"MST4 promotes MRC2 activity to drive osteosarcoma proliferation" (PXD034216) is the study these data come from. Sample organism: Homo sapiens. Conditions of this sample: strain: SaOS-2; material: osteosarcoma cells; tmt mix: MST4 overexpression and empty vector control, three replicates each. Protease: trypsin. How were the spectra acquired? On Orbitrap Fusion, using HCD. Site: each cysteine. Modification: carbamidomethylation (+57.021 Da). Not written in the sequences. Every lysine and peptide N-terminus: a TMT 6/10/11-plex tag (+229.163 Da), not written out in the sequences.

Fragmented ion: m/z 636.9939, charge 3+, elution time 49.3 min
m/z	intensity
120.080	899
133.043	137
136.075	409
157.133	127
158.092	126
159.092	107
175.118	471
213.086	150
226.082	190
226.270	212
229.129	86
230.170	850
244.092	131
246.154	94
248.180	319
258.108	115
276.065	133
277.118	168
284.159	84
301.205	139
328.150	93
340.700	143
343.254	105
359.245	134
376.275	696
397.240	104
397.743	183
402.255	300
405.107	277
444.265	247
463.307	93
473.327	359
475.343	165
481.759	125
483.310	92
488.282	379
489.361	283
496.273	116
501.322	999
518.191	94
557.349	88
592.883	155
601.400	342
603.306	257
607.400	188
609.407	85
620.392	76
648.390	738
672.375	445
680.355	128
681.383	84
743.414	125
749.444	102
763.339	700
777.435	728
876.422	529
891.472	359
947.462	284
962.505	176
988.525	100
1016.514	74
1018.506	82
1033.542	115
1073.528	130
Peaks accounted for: 120.080: immonium F, 133.043: immonium C(cam), 158.092: y1-NH3, 175.118: y1, 226.082: int(EN-H2O), 229.129: y2-NH3, 230.170: whole tag, 244.092: int(EN), 246.154: y2, 276.065: int(CD), 277.118: int(FE), 301.205: b1, 359.245: y3, 402.255: b2, 405.107: int(CDE), 473.327: a3, 483.310: b3-H2O, 488.282: y4, 501.322: b3, 518.191: int(ICDE), 603.306: y5, 620.392: a4, 648.390: b4, 763.339: y6, 777.435: b5, 876.422: y7, 891.472: b6, 947.462: y8, 962.505: b7, 1016.514: b8-NH3, 1018.506: y9, 1033.542: b8
Rank 1: ATVFENAAICDEIAR
Estimated confidence: 99%
Calculated mass: 1907.9614 Da; Error: -0.8 ppm; Backbone bonds with an ion: 14 of 14; Protein's organism: Homo sapiens; Order not shown by the fragments: none